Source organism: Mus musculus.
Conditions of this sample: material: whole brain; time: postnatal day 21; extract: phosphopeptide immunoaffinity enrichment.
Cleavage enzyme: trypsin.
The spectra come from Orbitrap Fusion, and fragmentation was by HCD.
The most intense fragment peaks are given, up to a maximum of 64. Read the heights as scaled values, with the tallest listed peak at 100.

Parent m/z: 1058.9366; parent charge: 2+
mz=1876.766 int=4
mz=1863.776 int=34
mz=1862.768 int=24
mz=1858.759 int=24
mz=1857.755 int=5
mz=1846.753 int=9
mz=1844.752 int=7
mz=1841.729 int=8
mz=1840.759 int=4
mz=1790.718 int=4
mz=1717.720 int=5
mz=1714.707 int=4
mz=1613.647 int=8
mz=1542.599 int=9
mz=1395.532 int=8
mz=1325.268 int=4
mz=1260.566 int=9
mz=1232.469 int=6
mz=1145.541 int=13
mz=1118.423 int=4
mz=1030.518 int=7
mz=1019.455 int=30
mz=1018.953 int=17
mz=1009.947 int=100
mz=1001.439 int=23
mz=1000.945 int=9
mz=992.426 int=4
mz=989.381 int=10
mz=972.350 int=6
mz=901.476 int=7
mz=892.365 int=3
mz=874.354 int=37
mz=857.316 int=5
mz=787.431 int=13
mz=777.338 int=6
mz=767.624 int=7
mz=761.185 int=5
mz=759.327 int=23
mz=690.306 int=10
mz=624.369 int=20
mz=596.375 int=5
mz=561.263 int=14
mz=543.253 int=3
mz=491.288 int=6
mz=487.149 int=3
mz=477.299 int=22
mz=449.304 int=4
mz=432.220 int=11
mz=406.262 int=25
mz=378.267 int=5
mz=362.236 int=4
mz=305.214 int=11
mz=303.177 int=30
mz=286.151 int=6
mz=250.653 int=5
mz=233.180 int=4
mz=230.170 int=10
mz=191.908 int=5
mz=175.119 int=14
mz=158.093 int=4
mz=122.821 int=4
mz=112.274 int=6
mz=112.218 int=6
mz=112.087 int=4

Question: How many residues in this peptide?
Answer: Its length is 14 residues.

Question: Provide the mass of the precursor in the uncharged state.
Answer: Neutral mass = 2 × (m/z − 1.00728) = 2115.859 Da.

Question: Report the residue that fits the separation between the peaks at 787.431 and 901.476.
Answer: Measured gap 114.045 versus residue mass 114.043: a match to asparagine (N).

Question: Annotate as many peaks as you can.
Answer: imm R-17 at 112.087, y1-17 at 158.093, y1 at 175.119, y2-17 at 286.151, y2 at 303.177, tag ion at 305.214, a1 at 378.267, b1 at 406.262, y3 at 432.220, a2 at 449.304, b2 at 477.299, y4-18 at 543.253, y4 at 561.263, a3 at 596.375, b3 at 624.369, y5 at 690.306, y6-98 at 759.327, b4 at 787.431, y7-98 at 874.354, b5 at 901.476, y8-98 at 989.381, prec-98(2+) at 1009.947, b6 at 1030.518, y9-98 at 1118.423, b7 at 1145.541, y10-98 at 1232.469, b8 at 1260.566, y11-98 at 1395.532, y12-98 at 1542.599, y13-98 at 1613.647

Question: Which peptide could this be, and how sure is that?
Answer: [+304.2071]-TAFYNEDDS[+79.9663]EEEQR
Conf.: very high

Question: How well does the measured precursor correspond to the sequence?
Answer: -0.4 ppm, based on a calculated m/z of 1058.9370.

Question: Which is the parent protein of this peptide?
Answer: PH-interacting protein (Phip, Q8VDD9), residues 1775 to 1788.

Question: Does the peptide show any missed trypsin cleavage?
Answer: Zero.